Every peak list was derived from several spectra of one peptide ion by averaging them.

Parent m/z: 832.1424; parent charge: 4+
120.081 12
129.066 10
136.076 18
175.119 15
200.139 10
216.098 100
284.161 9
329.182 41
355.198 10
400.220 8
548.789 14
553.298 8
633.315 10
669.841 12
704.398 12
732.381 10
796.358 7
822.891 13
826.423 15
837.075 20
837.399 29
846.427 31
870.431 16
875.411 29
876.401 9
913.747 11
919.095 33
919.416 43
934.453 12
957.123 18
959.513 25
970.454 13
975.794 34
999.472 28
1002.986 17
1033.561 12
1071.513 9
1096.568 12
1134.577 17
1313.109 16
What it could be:
#1 TNLAGLMDGYF(deam)HHEASIEGGQHLNVNVMNR, 99%
Modifications: deamidation on F11
Monoisotopic mass: 3324.5404 Da
From protein: Formate acetyltransferase 1 (pflB, P09373)
Protein positions: 684-713
Interpreted peaks:
- 175.119: y1
- 633.315: y5
- 732.381: y6
- 846.427: y7
- 959.513: y8
- 1096.568: y9
- 548.789: y9^2+
- 669.841: y12^2+
- 934.453: y17^2+
- 1002.986: y18^2+
- 1071.513: y19^2+
- 837.399: y22^3+
- 1313.109: y23^2+
- 919.416: y24^3+
- 216.098: b2
- 329.182: b3
- 400.220: b4
- 553.298: b6-17
- 129.066: int AG
- 120.081: immonium F
- 136.076: immonium Y

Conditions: The analysed material came from Escherichia coli. Fragmentation was done with HCD.